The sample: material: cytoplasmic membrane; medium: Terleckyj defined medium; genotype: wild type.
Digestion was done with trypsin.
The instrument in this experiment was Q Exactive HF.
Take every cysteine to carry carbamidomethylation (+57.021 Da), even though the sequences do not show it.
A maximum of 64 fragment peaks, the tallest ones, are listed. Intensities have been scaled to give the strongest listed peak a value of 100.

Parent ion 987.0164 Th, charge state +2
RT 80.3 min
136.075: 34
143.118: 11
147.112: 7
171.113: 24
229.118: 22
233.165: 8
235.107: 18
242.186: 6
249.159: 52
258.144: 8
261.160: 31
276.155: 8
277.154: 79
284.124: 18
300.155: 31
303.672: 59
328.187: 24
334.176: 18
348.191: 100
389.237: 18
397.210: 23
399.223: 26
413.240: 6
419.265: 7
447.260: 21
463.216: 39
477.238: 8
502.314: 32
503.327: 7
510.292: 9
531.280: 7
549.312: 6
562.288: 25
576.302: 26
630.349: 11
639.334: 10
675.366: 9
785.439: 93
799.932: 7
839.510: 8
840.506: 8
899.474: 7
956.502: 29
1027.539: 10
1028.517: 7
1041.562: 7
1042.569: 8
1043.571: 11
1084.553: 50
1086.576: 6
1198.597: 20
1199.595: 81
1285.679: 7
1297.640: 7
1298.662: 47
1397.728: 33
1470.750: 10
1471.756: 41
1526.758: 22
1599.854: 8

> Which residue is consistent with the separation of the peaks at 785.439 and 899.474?
Difference 114.035, in line with asparagine (N) (residue mass 114.043).

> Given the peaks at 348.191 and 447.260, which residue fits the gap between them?
With a residue mass of 99.068, valine (V) matches the gap of 99.069.

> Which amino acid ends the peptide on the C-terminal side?
K = lysine.

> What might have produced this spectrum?
IYAVEVVN[Deamidated]GAGNPGEIIEK, very high

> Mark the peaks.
[(348.191, "b3"), (785.439, "y7"), (1199.595, "y12"), (277.154, "b2"), (249.159, "a2"), (1084.553, "y11"), (1298.662, "y13"), (463.216, "internal-YAVE"), (136.075, "immonium Y"), (1397.728, "y14"), (502.314, "y4"), (300.155, "internal-AVE"), (956.502, "y9"), (576.302, "b5"), (399.223, "internal-AVEV"), (171.113, "internal-AV"), (328.187, "internal-VEV"), (397.210, "internal-PGEI"), (229.118, "internal-VE"), (1526.758, "y15"), (447.260, "b4"), (284.124, "internal-PGE"), (334.176, "internal-YAV"), (235.107, "internal-YA"), (389.237, "y3"), (143.118, "internal-AV-CO"), (1027.539, "y10"), (639.334, "internal-PGEIIE"), (675.366, "b6"), (510.292, "internal-PGEII"), (276.155, "y2"), (258.144, "y2-H2O"), (147.112, "y1"), (419.265, "a4"), (899.474, "y8"), (413.240, "internal-GEII")]

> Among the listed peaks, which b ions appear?
b2, b3, b4, b5 and b6.

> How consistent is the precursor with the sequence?
That is an error of +1.5 ppm, since the calculated m/z is 987.0149.